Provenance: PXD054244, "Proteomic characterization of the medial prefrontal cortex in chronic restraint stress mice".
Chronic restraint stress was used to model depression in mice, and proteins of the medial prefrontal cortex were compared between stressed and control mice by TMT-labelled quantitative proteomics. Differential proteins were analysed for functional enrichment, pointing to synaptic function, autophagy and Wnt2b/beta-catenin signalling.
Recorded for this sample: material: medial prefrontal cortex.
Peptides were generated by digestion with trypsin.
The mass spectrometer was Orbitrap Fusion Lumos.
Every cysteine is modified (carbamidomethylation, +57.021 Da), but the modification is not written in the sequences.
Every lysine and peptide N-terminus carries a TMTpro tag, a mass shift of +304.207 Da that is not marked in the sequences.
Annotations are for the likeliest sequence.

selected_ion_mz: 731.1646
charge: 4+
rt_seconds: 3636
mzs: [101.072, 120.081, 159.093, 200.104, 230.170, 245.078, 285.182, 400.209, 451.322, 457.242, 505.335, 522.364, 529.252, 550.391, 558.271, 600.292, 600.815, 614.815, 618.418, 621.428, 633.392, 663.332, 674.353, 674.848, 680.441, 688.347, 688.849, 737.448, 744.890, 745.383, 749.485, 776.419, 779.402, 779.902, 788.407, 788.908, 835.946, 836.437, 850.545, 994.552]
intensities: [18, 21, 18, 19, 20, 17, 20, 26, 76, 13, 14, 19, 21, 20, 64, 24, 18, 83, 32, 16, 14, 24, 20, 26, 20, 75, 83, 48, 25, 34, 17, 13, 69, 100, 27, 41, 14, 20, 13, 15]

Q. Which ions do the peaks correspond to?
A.
mz,ion
451.322,y1 +K
522.364,y2 +A
737.448,y5 +GGT
850.545,y6 +L
663.332,b4
776.419,b5 +I
457.242,b6 2+ +H
558.271,b8 2+ +SD
614.815,b9 2+ +L
688.347,b10 2+ +F
744.890,b11 2+ +I
788.407,b12 2+ +S
505.335,y2-NH3
779.402,b12-H2O 2+
835.946,b13-H2O 2+
200.104,int(AQ)
101.072,Q immonium
120.081,F immonium
688.849,b10 2+ M+1
779.902,b12-H2O 2+ M+1
788.908,b12 2+ M+1

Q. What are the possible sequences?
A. DGADIHSDLFISIAQAILGGTAK (confident, 99%)

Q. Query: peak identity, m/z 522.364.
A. Identity of m/z 522.364: y2 - the last 2 residues (AK), charge 1+.

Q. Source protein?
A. DnaJ homolog subfamily A member 3, mitochondrial (Dnaja3, Q99M87), residues 342 to 364.

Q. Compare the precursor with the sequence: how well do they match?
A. A theoretical m/z of 731.1612 puts the error at +4.7 ppm.

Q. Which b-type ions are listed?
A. b4, b5, b6, b8, b9, b10, b11 and b12.